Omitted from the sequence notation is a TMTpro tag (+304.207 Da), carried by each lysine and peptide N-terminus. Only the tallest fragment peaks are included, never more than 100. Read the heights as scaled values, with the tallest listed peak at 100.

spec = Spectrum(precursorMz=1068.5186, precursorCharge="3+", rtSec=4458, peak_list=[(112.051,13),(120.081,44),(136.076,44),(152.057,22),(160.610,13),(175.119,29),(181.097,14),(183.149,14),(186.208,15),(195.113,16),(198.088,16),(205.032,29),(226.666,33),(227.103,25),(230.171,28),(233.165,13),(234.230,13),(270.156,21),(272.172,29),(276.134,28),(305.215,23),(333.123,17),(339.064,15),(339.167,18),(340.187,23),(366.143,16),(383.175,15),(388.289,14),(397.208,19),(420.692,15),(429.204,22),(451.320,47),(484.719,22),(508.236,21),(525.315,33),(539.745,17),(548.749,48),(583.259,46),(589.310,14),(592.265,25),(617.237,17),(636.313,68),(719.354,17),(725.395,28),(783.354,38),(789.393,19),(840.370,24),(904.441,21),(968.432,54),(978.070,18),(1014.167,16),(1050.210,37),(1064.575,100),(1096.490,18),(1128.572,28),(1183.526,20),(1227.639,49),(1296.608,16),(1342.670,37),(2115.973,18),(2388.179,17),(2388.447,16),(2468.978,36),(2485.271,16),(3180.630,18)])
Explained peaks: 175.119 -> y1+ +R | 272.172 -> y2+ +P | 589.310 -> y5+ +GIM(+15.99) | 789.393 -> y7+ +AE | 1128.572 -> y10+ +PEI | 636.313 -> b3+ +DSE | 783.354 -> b4+ +M(+15.99) | 840.370 -> b5+ +G | 968.432 -> b6+ +Q | 1096.490 -> b7+ +Q | 1183.526 -> b8+ +S | 1296.608 -> b9+ +L | 525.315 -> y5-CH4SO+ | 725.395 -> y7-CH4SO+ | 1064.575 -> y10-CH4SO+ | 1227.639 -> y11-CH4SO+ | 1342.670 -> y12-CH4SO+ | 719.354 -> b4-CH4SO+ | 333.123 -> int. M(+15.99)GQ | 340.187 -> int. PEI | 120.081 -> immonium F | 136.076 -> immonium Y | 305.215 -> whole tag
Proposed peptides:
1. DSEM(+15.99)GQQSLLFQIDYPEIAEGIM(+15.99)PR | confident, 99%
PTMs: oxidation on M4 and oxidation on M23; Theoretical neutral mass: 3202.5487 Da; Precursor mass error: -4.6 ppm; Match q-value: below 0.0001; Organism: Homo sapiens

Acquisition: organism=Homo sapiens. Sample conditions: strain: LNCaP; material: nuclear lysate. The proteins underwent trypsin digestion. Fragment spectra were generated by HCD and measured on Orbitrap Exploris 480.